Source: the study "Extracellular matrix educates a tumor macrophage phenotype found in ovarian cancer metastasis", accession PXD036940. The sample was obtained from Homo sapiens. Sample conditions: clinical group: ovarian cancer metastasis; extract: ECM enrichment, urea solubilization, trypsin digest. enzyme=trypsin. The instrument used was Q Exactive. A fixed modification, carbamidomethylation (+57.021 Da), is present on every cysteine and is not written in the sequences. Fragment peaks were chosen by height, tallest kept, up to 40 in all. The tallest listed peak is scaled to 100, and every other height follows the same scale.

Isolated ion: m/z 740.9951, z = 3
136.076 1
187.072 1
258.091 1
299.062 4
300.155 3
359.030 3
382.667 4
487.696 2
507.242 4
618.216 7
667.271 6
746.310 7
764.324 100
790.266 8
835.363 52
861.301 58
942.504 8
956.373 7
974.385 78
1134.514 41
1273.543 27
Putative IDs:
  GDHN[Deamidated]DSYALLGELAPCGSTDK [likely]
Fragment ions: Y immonium = 136.076; GE internal = 187.072; PC internal = 258.091; LGE internal = 300.155; y7^2 = 382.667; b9^2 = 487.696; y5 = 507.242; PCGSTD internal = 618.216; y6 = 667.271; y7-18 = 746.310; y7 = 764.324; b7 = 790.266; y8 = 835.363; b8 = 861.301; b9-18 = 956.373; b9 = 974.385; y11 = 1134.514; b12 = 1273.543